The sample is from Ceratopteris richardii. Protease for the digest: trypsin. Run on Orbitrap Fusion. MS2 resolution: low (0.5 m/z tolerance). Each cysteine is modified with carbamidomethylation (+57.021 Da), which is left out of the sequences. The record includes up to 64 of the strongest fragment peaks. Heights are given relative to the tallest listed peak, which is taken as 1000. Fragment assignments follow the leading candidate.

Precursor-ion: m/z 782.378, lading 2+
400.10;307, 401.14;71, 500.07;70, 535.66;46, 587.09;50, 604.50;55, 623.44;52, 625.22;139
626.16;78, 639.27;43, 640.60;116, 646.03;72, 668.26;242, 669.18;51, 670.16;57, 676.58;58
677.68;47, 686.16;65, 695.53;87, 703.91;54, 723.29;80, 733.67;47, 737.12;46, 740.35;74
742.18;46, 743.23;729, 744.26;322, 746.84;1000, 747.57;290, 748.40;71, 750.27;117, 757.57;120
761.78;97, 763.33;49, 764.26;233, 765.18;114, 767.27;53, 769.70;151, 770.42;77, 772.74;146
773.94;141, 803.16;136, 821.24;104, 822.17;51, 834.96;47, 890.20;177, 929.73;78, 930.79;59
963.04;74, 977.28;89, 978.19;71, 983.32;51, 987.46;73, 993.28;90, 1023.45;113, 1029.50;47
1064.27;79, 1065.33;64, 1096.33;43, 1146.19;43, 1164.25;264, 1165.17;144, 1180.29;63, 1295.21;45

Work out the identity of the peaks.
y3 400.10, y6 743.23, y7 890.20, y8 977.28, y9 1064.27, b5 500.07, b6 587.09, b8 821.24, b10 1065.33, b11 1164.25, b8-H2O 803.16, y3 isotope 401.14, y6 isotope 744.26, b8 isotope 822.17, b11 isotope 1165.17

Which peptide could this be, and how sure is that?
IGVDDSSFPM[Oxidation]VPQR
How sure: 0.99

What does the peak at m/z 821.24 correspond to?
mz=821.24; ion=b8; description=the first 8 residues (IGVDDSSF), charge 1+

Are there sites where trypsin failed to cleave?
The peptide contains none.